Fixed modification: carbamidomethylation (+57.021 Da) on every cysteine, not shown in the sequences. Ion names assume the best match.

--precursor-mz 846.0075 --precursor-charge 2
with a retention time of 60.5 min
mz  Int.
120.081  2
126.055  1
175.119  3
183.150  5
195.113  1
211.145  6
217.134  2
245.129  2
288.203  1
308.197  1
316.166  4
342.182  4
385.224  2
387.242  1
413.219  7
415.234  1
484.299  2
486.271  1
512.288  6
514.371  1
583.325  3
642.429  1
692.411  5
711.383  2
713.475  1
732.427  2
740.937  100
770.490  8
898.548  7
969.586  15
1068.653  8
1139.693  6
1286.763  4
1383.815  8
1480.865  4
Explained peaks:
immonium F: 120.08
y1: 175.12
a2: 183.15
int(PP): 195.11
b2: 211.15
int(PF-CO): 217.13
int(PF): 245.13
y2: 288.20
b3: 308.20
int(PFA): 316.17
int(PPF): 342.18
b4-H2O: 387.24
int(PPFA): 413.22
int(PFAV): 415.23
int(PFAVA): 486.27
int(PPFAV): 512.29
y4: 514.37
int(PPFAVA): 583.33
y5: 642.43
y13++: 692.41
y6: 713.48
y14-NH3++: 732.43
y14++: 740.94
y7: 770.49
y8: 898.55
y9: 969.59
y10: 1068.65
y11: 1139.69
y12: 1286.76
y13: 1383.82
y14: 1480.87
Candidates, best first:
  PLPPFAVAQGAQLLIR (99%)
Mods: none; Molecular formula: C80H131N21O19; Calculated monoisotopic mass: 1689.9930 Da; Share of listed intensity explained: 97%; Bonds covered: 13 of 15; From protein: Poliovirus receptor (PVR, P15151); Protein positions: 285-300; Taxon: Homo sapiens

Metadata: The sample under study is from Homo sapiens. The experiment used HCD for fragmentation.